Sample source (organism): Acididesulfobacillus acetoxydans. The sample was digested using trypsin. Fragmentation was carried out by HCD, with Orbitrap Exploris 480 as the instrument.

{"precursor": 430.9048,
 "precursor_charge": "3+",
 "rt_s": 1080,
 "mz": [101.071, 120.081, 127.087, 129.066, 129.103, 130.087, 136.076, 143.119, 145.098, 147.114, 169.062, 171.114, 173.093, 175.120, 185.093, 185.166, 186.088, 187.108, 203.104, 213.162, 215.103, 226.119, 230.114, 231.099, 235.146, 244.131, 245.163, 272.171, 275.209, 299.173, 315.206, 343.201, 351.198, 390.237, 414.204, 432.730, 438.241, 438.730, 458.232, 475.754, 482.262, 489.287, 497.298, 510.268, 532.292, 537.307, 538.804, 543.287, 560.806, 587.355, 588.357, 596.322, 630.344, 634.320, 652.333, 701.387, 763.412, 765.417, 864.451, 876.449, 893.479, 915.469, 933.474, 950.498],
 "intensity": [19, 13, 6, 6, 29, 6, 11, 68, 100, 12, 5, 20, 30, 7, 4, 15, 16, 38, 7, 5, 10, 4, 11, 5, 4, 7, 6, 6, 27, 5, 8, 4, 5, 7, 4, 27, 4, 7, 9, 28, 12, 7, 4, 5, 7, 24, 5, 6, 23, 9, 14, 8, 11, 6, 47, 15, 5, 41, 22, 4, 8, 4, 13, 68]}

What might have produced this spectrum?
1. DVLVYGFGHKR 99%

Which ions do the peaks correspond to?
{"y1": 175.12, "y4": 497.30, "y6": 701.39, "y6(2+)": 351.20, "y7": 864.45, "y7(2+)": 432.73, "y8(2+)": 482.26, "y9(2+)": 538.80, "b2": 215.10, "a2": 187.11, "immonium F": 120.08, "immonium Y": 136.08}
Probable co-eluting peptide: TAGIGQIDFDKK [z=3] - y1 147.11, b2 173.09, b3 230.11, y2 275.21, b4 343.20, y3 390.24, y4 537.31, y5 652.33, y6 765.42, y7 893.48, y8 950.50